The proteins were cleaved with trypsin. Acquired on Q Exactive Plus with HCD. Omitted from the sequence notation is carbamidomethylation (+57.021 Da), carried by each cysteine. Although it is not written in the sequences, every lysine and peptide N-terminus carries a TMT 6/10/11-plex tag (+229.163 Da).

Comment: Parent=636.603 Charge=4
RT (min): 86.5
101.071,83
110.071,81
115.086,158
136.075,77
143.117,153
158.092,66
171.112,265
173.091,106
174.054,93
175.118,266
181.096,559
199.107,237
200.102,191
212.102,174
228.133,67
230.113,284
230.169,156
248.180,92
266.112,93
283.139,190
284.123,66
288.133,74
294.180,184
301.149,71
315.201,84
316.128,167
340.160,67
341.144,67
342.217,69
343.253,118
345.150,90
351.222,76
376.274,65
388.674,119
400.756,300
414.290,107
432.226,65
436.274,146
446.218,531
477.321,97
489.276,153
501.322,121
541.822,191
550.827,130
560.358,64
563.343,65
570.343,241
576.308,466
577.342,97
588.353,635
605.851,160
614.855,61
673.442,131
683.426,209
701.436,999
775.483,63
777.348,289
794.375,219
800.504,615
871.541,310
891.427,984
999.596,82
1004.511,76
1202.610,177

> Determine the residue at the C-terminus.
Arginine, i.e. R.

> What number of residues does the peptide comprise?
It has 23 residues.

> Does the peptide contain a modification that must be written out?
Yes, report dioxidation on W17.

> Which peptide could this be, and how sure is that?
IASSIVAQTAGIPTLPW[+31.9898]SGSGLR
Estimated confidence: 0.90

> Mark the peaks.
{"y1": 175.118, "y5": 489.276, "y6": 576.308, "y7": 794.375, "y8": 891.427, "y8++": 446.218, "y9": 1004.511, "y11": 1202.610, "b1": 343.253, "b2": 414.290, "b3": 501.322, "b4": 588.353, "b5": 701.436, "b6": 800.504, "b7": 871.541, "b8": 999.596, "y1-NH3": 158.092, "y7-NH3": 777.348, "b4-H2O": 570.343, "b5-H2O": 683.426, "a4": 560.358, "a5": 673.442, "int VA-CO": 143.117, "int VA": 171.112, "int TA": 173.091, "int PT-H2O": 181.096, "int PT": 199.107, "int AQ": 200.102, "int QT-H2O": 212.102, "int QT": 230.113, "int AQT-H2O": 283.139, "int PW[+31.9898]-CO": 288.133, "int AQT": 301.149, "int PW[+31.9898]": 316.128, "immonium Q": 101.071, "cleaved tag": 230.169}